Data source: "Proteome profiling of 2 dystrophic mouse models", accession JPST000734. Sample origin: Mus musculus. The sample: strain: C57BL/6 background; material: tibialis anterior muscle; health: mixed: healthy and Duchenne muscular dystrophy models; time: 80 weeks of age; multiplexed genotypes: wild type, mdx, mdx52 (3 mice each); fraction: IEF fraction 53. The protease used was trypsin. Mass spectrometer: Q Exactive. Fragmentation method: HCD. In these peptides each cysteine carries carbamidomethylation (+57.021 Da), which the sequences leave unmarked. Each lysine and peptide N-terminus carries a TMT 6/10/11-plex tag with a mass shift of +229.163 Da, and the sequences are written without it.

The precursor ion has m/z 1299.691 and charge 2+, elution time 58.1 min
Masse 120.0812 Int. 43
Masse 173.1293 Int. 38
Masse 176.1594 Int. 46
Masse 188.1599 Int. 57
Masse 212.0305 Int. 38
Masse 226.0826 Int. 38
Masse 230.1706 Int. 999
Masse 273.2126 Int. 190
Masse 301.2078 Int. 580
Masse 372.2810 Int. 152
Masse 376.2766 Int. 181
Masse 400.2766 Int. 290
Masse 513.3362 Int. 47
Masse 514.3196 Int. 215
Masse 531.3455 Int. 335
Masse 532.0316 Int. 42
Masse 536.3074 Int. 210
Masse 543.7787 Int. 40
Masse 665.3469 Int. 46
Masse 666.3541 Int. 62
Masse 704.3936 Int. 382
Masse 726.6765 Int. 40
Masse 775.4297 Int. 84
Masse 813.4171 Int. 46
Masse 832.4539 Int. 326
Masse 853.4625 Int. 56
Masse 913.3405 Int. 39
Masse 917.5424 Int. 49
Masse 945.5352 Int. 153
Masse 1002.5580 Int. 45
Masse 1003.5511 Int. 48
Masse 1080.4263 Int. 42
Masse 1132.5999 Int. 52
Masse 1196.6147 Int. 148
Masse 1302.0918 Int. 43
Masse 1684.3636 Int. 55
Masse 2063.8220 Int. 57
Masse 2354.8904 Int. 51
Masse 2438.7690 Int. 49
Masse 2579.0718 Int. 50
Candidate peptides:
* AVNW[Trp->Kynurenin]AGIGELSAPSSLFECK [90%]
Elemental formula: C110[13C]8H186N26[15N]2O35S | Calculated monoisotopic mass: 2597.3565 Da | Backbone bonds with an ion: 12 of 19 | Protein: Myomesin-3 (Myom3, A2ABU4) | Measured neutral mass: 2597.367 Da | Order not fixed by the main ion series: E9-A12, P13-F17
Interpreted peaks:
Masse 120.0812 Int. 43 = imm F
Masse 173.1293 Int. 38 = unassigned
Masse 176.1594 Int. 46 = unassigned
Masse 188.1599 Int. 57 = unassigned
Masse 212.0305 Int. 38 = unassigned
Masse 226.0826 Int. 38 = unassigned
Masse 230.1706 Int. 999 = intact tag
Masse 273.2126 Int. 190 = a(1)+
Masse 301.2078 Int. 580 = b(1)+
Masse 372.2810 Int. 152 = a(2)+
Masse 376.2766 Int. 181 = y(1)+
Masse 400.2766 Int. 290 = b(2)+
Masse 513.3362 Int. 47 = unassigned
Masse 514.3196 Int. 215 = b(3)+
Masse 531.3455 Int. 335 = unassigned
Masse 532.0316 Int. 42 = unassigned
Masse 536.3074 Int. 210 = y(2)+
Masse 543.7787 Int. 40 = unassigned
Masse 665.3469 Int. 46 = y(3)+
Masse 666.3541 Int. 62 = unassigned
Masse 704.3936 Int. 382 = b(4)+
Masse 726.6765 Int. 40 = unassigned
Masse 775.4297 Int. 84 = b(5)+
Masse 813.4171 Int. 46 = unassigned
Masse 832.4539 Int. 326 = b(6)+
Masse 853.4625 Int. 56 = unassigned
Masse 913.3405 Int. 39 = unassigned
Masse 917.5424 Int. 49 = a(7)+
Masse 945.5352 Int. 153 = b(7)+
Masse 1002.5580 Int. 45 = b(8)+
Masse 1003.5511 Int. 48 = unassigned
Masse 1080.4263 Int. 42 = unassigned
Masse 1132.5999 Int. 52 = unassigned
Masse 1196.6147 Int. 148 = y(8)+
Masse 1302.0918 Int. 43 = unassigned
Masse 1684.3636 Int. 55 = unassigned
Masse 2063.8220 Int. 57 = unassigned
Masse 2354.8904 Int. 51 = unassigned
Masse 2438.7690 Int. 49 = unassigned
Masse 2579.0718 Int. 50 = unassigned